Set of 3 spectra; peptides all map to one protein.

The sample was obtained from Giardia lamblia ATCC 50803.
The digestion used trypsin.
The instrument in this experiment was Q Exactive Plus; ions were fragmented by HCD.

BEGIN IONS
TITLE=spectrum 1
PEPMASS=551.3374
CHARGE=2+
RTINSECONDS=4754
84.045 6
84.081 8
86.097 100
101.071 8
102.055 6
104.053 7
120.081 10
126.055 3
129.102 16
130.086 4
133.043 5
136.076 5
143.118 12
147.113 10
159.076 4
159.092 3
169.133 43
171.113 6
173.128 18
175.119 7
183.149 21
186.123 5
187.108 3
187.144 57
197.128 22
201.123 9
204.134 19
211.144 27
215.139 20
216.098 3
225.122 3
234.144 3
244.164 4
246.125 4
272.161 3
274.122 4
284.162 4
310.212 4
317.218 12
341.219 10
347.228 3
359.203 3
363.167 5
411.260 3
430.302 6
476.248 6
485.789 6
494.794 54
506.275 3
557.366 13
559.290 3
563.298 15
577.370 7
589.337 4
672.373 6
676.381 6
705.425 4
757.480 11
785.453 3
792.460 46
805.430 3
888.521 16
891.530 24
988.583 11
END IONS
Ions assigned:
* 147.113 = y1
* 204.134 = y2
* 317.218 = y3
* 430.302 = y4
* 577.370 = y5
* 705.425 = y6
* 792.460 = y7
* 891.530 = y8
* 988.583 = y9
* 494.794 = y9++
* 211.144 = b2
* 310.212 = b3
* 672.373 = b6
* 785.453 = b7
* 129.102 = y1-H2O
* 130.086 = y1-NH3
* 186.123 = y2-H2O
* 187.108 = y2-NH3
* 485.789 = y9-H2O++
* 183.149 = a2
* 143.118 = internal LG-CO
* 169.133 = internal PV-CO
* 171.113 = internal LG
* 197.128 = internal PV
* 216.098 = internal SQ
* 284.162 = internal PVS
* 363.167 = internal SQF
* 476.248 = internal SQFL
* 559.290 = internal PVSQF
* 84.045 = imm Q-NH3
* 84.081 = imm K-NH3
* 86.097 = imm L/I
* 101.071 = imm Q
* 120.081 = imm F
Sequences that fit:
1. LPVSQFLLGK - 0.99
Looks chimeric with: TLMSLPIISK [z=2] - b2 215.139, y2 234.144, y3 347.228, y5 557.366, y7 757.480, y8 888.521

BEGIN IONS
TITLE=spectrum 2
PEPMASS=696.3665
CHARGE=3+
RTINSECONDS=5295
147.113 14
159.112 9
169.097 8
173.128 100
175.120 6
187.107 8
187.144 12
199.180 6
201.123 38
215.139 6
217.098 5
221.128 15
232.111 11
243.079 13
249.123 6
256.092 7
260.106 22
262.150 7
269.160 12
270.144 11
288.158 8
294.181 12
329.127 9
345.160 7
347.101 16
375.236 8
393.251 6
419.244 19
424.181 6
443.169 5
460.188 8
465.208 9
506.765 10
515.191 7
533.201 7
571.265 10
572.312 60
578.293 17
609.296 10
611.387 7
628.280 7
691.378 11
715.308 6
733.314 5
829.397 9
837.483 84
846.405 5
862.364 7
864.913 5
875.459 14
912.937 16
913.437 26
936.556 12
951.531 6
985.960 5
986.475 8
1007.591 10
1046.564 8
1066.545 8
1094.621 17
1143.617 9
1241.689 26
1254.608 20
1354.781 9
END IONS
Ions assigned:
* 147.113 = y1
* 187.144 = y3++
* 611.387 = y5
* 837.483 = y7
* 419.244 = y7++
* 936.556 = y8
* 1007.591 = y9
* 1094.621 = y10
* 1241.689 = y11
* 1354.781 = y12
* 201.123 = b2
* 288.158 = b3
* 733.314 = b7
* 846.405 = b8
* 270.144 = b3-H2O
* 715.308 = b7-H2O
* 173.128 = a2
* 159.112 = internal SV-CO
* 169.097 = internal SV-H2O
* 187.107 = internal SV
* 345.160 = internal C[Carbamidomethyl]AI
* 347.101 = internal DC[Carbamidomethyl]A
* 460.188 = internal DC[Carbamidomethyl]AI
* 465.208 = internal PETH
* 578.293 = internal PETHI
* 691.378 = internal PETHII
Sequences that fit:
1. SLSVDC[Carbamidomethyl]AIFSAVPETHIIK - 0.99

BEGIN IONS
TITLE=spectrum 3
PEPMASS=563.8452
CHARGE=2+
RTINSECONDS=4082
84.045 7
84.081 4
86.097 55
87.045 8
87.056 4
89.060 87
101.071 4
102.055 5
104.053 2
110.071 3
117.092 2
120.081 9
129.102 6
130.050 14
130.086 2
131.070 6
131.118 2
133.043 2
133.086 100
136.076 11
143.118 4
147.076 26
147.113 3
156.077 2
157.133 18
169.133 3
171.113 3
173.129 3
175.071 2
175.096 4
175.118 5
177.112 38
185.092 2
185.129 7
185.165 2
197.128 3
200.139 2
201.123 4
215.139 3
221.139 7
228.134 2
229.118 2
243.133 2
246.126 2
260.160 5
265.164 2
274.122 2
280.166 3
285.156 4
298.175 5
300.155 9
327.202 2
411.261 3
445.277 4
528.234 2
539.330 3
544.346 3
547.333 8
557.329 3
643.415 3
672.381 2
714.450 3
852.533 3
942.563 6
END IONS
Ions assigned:
* 147.113 = y1
* 445.277 = y5
* 544.346 = y6
* 643.415 = y7
* 714.450 = y8
* 942.563 = y10
* 185.129 = b2
* 300.155 = b3
* 129.102 = y1-H2O
* 130.086 = y1-NH3
* 200.139 = y2-H2O
* 201.123 = y2-NH3
* 157.133 = a2
* 228.134 = internal GVA
* 327.202 = internal AVVG
* 84.081 = imm K-NH3
* 86.097 = imm L/I
Sequences that fit:
1. AIDLAVVGVAAK - 0.99

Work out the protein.
Acyl-CoA synthetase (GL50803_0016667, A8B4I3, Giardia intestinalis).

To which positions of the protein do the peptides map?
LPVSQFLLGK (201-210), AIDLAVVGVAAK (371-382), SLSVDCAIFSAVPETHIIK (798-816).

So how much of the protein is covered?
covered=41; length=905 residues; coverage=5%